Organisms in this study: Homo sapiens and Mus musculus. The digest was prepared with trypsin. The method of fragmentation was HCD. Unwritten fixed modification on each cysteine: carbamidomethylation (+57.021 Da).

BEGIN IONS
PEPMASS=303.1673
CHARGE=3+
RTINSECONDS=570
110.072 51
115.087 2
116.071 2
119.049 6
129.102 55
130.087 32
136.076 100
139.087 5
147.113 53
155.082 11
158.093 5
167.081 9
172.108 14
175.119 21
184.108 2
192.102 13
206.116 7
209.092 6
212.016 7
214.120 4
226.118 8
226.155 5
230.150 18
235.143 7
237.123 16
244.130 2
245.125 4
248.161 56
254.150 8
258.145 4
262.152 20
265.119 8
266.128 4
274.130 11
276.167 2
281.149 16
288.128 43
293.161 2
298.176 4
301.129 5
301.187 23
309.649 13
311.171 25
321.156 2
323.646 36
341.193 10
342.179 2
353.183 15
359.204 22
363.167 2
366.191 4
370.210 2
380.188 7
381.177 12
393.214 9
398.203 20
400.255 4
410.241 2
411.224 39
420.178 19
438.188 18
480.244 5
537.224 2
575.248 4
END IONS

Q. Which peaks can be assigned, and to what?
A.
147.11 → y1+ +K
248.16 → y2+ +T
411.22 → y3+ +Y
206.12 → y3++
244.13 → b2+ +N[Deamidated]K
398.20 → b4+ +PG
129.10 → y1-H2O+
130.09 → y1-NH3+
230.15 → y2-H2O+
116.07 → y2-NH3++
393.21 → y3-H2O+
226.12 → b2-H2O+
381.18 → b4-NH3+
480.24 → b5-NH3+
370.21 → a4+
254.15 → internal PGV
136.08 → immonium Y

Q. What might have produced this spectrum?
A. N[Deamidated]KPGVYTK
Match confidence: strong